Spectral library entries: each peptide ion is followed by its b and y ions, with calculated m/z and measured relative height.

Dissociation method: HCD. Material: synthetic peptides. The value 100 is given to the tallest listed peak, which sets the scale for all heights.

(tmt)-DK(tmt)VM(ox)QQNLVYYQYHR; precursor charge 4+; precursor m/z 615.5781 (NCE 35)
156.593 <1> [y2^2]
175.119 <26> [y1]
312.178 <8> [y2]
345.197 <9> [b1]
351.731 <8> [b2^2]
383.685 <4> [y5^2]
401.265 <52> [b3^2]
465.217 <4> [y6^2]
474.783 <58> [b4^2]
538.812 <27> [b5^2]
602.842 <27> [b6^2]
659.863 <100> [b7^2]
716.405 <37> [b8^2]
765.939 <12> [b9^2]
766.363 <34> [y5]
929.426 <65> [y6]
1028.495 <21> [y7]
1141.579 <3> [y8]
1255.622 <3> [y9]

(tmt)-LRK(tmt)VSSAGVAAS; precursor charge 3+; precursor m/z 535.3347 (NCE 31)
106.050 <13> [y1]
177.087 <20> [y2]
248.124 <2> [y3]
600.895 <2> [b7^2]
629.406 <24> [b8^2]
678.940 <65> [b9^2]
714.459 <100> [b10^2]
749.977 <25> [b11^2]

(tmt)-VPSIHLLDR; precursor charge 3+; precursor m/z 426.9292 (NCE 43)
175.119 <58> [y1]
290.146 <6> [y2]
327.190 <8> [y5^2]
329.239 <100> [b1]
382.237 <1> [b5^2]
403.230 <24> [y3]
426.291 <8> [b2]
495.321 <12> [b7^2]
513.323 <55> [b3]
516.314 <42> [y4]
626.407 <15> [b4]
653.373 <12> [y5]
853.489 <2> [y7]

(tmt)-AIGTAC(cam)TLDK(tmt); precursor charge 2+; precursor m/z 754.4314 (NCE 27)
301.207 <41> [b1]
376.276 <100> [y1]
414.291 <42> [b2]
471.313 <11> [b3]
491.303 <16> [y2]
572.361 <18> [b4]
643.398 <17> [b5]
705.434 <11> [y4]
803.428 <11> [b6]
865.465 <19> [y5]
904.476 <18> [b7]
936.502 <16> [y6]
1017.560 <12> [b8]
1037.550 <10> [y7]
1094.571 <42> [y8]
1132.587 <70> [b9]
1207.655 <34> [y9]

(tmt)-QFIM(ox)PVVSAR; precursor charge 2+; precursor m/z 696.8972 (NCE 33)
175.119 <52> [y1]
246.156 <7> [y2]
333.188 <10> [y3]
358.229 <100> [b1]
432.257 <6> [y4]
505.297 <52> [b2]
531.325 <2> [y5]
618.381 <55> [b3]
628.378 <36> [y6]
765.417 <31> [b4]
775.413 <8> [y7]
888.497 <6> [y8]
961.538 <5> [b6]
1035.566 <11> [y9]
1060.606 <4> [b7]
1147.638 <2> [b8]
1218.675 <2> [b9]

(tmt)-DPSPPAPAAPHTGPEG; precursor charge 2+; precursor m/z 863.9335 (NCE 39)
302.135 <26> [y3]
345.197 <100> [b1]
359.156 <5> [y4]
442.250 <8> [b2]
460.204 <11> [y5]
467.225 <3> [y10^2]
529.282 <48> [b3]
597.263 <8> [y6]
626.335 <7> [b4]
634.335 <6> [b11^2]
694.315 <22> [y7]
713.370 <4> [b13^2]
794.425 <58> [b6]
933.442 <8> [y10]
962.514 <26> [b8]
1033.552 <38> [b9]
1198.585 <4> [y13]